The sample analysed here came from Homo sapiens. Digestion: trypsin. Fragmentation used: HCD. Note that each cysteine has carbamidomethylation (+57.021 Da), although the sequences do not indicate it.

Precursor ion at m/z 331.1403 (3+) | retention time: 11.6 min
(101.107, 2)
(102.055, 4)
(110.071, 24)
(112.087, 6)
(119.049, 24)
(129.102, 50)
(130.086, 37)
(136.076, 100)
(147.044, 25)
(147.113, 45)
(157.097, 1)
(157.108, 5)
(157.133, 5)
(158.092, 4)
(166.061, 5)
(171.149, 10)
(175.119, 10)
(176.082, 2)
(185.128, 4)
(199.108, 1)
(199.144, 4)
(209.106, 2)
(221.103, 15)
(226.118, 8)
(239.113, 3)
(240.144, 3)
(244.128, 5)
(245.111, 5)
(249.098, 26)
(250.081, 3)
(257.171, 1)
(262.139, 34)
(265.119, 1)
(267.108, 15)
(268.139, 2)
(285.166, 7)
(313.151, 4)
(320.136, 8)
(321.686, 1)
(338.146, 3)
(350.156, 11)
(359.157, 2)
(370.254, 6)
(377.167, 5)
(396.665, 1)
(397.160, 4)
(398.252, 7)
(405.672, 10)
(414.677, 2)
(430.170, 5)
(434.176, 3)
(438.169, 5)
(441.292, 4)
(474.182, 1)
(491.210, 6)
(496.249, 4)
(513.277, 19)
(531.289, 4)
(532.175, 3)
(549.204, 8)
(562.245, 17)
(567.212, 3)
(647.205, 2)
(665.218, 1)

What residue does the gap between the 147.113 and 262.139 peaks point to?
They sit 115.026 apart, and that matches aspartate (D) (residue mass 115.027).

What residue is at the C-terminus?
Lysine, i.e. K.

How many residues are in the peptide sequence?
The peptide is 8 residues long.

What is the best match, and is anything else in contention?
YEHANDDK
Match probability: 99%

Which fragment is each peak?
y1 = 147.113, y2 = 262.139, y3 = 377.167, y4 = 491.210, y5 = 562.245, y6(2+) = 350.156, y7(2+) = 414.677, b3 = 430.170, y1-H2O = 129.102, y1-NH3 = 130.086, y2-H2O = 244.128, y2-NH3 = 245.111, y3-H2O = 359.157, y4-NH3 = 474.182, y7-H2O(2+) = 405.672, a2 = 265.119, int(EH-CO) = 239.113, int(EH-H2O) = 249.098, int(EH) = 267.108, int(EHA-H2O) = 320.136, int(EHA) = 338.146, int(HAND) = 438.169, immonium K = 101.107, immonium E = 102.055, immonium H = 110.071, immonium Y = 136.076

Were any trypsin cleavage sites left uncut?
Missed cleavages: none.

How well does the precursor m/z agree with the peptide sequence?
Referenced to the computed m/z of 331.1420, the error is -5.3 ppm.

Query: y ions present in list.
y1, y2, y3, y4, y5, y6 and y7.